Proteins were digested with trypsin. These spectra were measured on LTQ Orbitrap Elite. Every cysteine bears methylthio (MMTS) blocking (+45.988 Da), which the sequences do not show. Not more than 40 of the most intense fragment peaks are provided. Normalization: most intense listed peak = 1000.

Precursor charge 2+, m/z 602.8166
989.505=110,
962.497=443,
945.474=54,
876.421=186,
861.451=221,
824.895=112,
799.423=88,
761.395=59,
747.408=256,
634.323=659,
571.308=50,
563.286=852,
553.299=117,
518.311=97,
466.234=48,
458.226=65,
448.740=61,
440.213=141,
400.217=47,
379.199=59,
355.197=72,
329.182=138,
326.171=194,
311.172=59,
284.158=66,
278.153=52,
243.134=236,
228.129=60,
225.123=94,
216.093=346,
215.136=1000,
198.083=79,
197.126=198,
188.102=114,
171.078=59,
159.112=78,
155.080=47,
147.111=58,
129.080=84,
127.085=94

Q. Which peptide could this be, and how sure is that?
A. {"EITNLAPSTMK": "99%"}

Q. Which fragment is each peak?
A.
147.111 → y1
215.136 → a2
225.123 → b2-H2O
243.134 → b2
278.153 → y2
311.172 → int(ITN-H2O)
326.171 → b3-H2O
329.182 → int(ITN)
379.199 → y3
400.217 → int(TNLA)
440.213 → b4-H2O
458.226 → b4
466.234 → y4
553.299 → b5-H2O
563.286 → y5
571.308 → b5
634.323 → y6
747.408 → y7
861.451 → y8
945.474 → y9-NH3
962.497 → y9

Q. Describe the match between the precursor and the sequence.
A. m/z calculated: 602.8157. Resulting error: +1.4 ppm.

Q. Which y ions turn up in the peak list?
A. y1, y2, y3, y4, y5, y6, y7, y8 and y9.

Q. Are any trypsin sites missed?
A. Missed sites: 0.

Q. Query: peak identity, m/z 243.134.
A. The signal at m/z 243.134 is annotated b2: the first 2 residues (EI), charge 1+.